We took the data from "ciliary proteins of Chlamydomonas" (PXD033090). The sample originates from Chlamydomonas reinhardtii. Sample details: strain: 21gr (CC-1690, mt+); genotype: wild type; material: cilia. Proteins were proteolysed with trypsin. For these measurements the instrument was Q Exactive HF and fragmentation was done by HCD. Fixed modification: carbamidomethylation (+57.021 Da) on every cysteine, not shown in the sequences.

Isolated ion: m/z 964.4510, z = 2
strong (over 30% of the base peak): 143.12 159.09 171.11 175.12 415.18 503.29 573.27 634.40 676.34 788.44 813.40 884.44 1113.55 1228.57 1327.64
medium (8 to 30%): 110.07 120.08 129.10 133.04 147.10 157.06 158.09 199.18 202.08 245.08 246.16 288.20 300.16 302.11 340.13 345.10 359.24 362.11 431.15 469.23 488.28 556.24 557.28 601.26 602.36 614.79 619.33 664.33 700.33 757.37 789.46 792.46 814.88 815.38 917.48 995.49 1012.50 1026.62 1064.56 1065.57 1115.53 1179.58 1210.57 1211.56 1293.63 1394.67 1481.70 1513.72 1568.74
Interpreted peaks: 175.12 y1 +R, 246.16 y2 +A, 359.24 y3 +L, 488.28 y4 +E, 619.33 y5 +M, 676.34 y6 +G, 813.40 y7 +H, 884.44 y8 +A, 1012.50 y9 +Q, 1113.55 y10 +T, 557.28 y10^2, 1228.57 y11 +D, 614.79 y11^2, 1327.64 y12 +V, 664.33 y12^2, 1513.72 y13 +W, 757.37 y13^2, 814.88 y14^2 +D, 171.11 b2 +GL, 300.16 b3 +E, 415.18 b4 +D, 601.26 b5 +W, 700.33 b6 +V, 158.09 y1-NH3, 1210.57 y11-H2O, 1211.56 y11-NH3, 143.12 a2, 573.27 a5, 245.08 internal-ED, 302.11 internal-DW, 431.15 internal-EDW, 110.07 immonium H, 159.09 immonium W, 815.38 y14^2 13C
Peptide candidates:
1. GLEDWVDTQAHGMELAR	0.99
PTMs: none; Molecular formula: C82H126N24O28S; Calculated monoisotopic mass: 1926.8894 Da; Error: -1.0 ppm; Neutral mass: 1926.887 Da